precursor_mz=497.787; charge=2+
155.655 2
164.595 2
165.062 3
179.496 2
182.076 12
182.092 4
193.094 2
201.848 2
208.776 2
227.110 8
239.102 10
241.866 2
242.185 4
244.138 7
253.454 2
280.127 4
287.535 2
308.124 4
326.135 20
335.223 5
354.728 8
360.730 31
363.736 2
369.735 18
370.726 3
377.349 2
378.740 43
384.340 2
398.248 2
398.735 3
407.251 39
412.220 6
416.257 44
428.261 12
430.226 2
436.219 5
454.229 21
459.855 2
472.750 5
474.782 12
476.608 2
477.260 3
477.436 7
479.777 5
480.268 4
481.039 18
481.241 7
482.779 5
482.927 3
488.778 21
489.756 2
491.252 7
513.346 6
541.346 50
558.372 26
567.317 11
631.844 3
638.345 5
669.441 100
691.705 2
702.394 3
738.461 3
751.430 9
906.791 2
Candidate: SRIALKSGY
Match confidence: confident, 99%
Mods: none
Calculated mass: 993.5607 Da
Intensity explained: 61%
Cleavages seen: 7 of 8
From protein: Protein FRG1 (FRG1, Q14331)
Neutral mass: 993.559 Da
Order not shown by the fragments: S1-R2
Fragment assignments: b6 669.441, b5 541.346, b7++ 378.740, b8++ 407.251, y4 454.229, prec-H2O++ 488.778, y3 326.135, b7-H2O++ 369.735, b4 428.261, y5 567.317, y2 239.102, y7 751.430, b2-NH3 227.110, b2 244.138, a5 513.346, b6++ 335.223, y6 638.345, y4-H2O 436.219, y3-H2O 308.124, internal LK 242.185, b7-H2O 738.461, b8-NH3++ 398.735, b8-H2O++ 398.248

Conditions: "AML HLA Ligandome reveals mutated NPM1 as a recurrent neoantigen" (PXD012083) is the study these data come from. Origin (species): Homo sapiens. The sample: material: peripheral blood mononuclear cells; clinical group: acute myeloid leukemia; extract: HLA-bound peptides (immunoprecipitation). There was no protease digestion in this experiment. MS/MS fragmentation: CID.